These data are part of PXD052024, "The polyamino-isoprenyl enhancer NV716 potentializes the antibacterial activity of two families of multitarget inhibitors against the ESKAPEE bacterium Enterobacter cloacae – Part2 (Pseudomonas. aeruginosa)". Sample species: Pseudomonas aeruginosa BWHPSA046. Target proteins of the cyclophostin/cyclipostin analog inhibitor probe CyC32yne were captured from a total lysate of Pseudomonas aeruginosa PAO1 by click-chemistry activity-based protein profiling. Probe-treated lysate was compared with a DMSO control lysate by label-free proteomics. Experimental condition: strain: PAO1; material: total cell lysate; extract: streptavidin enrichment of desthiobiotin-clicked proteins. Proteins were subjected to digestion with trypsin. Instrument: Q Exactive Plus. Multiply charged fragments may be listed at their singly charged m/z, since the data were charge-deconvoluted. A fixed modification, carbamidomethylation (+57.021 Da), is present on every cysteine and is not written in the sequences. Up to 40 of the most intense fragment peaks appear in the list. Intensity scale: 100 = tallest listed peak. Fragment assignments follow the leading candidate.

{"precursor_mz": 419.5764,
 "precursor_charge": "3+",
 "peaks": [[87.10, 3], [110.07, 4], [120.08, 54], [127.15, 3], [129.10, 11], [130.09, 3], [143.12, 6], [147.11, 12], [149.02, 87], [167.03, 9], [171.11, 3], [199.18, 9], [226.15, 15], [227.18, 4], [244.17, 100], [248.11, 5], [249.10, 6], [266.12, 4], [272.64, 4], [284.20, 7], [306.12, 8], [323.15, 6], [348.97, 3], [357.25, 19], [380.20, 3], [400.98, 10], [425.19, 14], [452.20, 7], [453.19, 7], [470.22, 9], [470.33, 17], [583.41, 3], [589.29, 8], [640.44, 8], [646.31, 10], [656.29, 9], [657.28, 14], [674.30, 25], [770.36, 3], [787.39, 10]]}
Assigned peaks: 147.11 = y1 +K, 244.17 = y2 +P, 357.25 = y3 +I, 470.33 = y4 +I, 583.41 = y5 +L, 640.44 = y6 +G, 266.12 = b2 +QH, 323.15 = b3 +G, 470.22 = b4 +F, 674.30 = b6 +FG, 787.39 = b7 +L, 129.10 = y1-H2O, 130.09 = y1-NH3, 226.15 = y2-H2O, 248.11 = b2-H2O, 249.10 = b2-NH3, 306.12 = b3-NH3, 452.20 = b4-H2O, 453.19 = b4-NH3, 656.29 = b6-H2O, 657.28 = b6-NH3, 770.36 = b7-NH3, 646.31 = a6, 143.12 = internal-GL-CO, 171.11 = internal-GL, 199.18 = internal-LI-CO, 227.18 = internal-LI, 284.20 = internal-GLI, 110.07 = imm. H, 120.08 = imm. F
Assignment: QHGFFGLIIPK - 99%
Modifications: none
Calculated monoisotopic mass: 1255.7077 Da
Precursor error: -0.3 ppm
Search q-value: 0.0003